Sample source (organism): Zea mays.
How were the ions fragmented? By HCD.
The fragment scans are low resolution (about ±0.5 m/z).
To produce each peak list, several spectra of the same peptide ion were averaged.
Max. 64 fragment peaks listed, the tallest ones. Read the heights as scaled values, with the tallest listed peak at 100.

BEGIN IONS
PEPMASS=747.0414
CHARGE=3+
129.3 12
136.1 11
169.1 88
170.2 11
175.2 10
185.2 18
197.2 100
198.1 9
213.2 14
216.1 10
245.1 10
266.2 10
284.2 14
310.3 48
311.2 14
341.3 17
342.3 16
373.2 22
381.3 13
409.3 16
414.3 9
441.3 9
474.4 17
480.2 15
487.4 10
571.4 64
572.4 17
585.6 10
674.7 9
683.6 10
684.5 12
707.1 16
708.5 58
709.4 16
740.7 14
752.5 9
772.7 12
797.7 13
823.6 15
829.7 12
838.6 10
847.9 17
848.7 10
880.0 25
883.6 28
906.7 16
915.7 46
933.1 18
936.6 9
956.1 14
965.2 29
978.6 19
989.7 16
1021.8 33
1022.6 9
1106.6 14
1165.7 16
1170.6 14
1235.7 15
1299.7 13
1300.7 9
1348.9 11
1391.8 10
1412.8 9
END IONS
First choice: PVIVATN(+0.98)MLESM(+15.99)IDHPTPTR
Confidence: 0.99
Mods: deamidation on N7 and oxidation on M12
Molecular formula: C96H159N25O32S2
Calculated monoisotopic mass: 2238.1024 Da
Share of listed intensity explained: 53%
Order taken from the database: P1-V2, A5-N7, S11-M12, I13-D14, P18-T19
Annotated peaks: 175.2 y1, 373.2 y3, 474.4 y4, 571.4 y5, 708.5 y6, 936.6 y8, 1170.6 y10, 1299.7 y11, 1412.8 y12, 707.1 y12(2+), 772.7 y13(2+), 915.7 y16(2+), 1021.8 y18(2+), 197.2 b2, 310.3 b3, 409.3 b4, 883.6 b16(2+), 169.1 a2, 572.4 y5 iso1, 709.4 y6 iso1, 1300.7 y11 iso1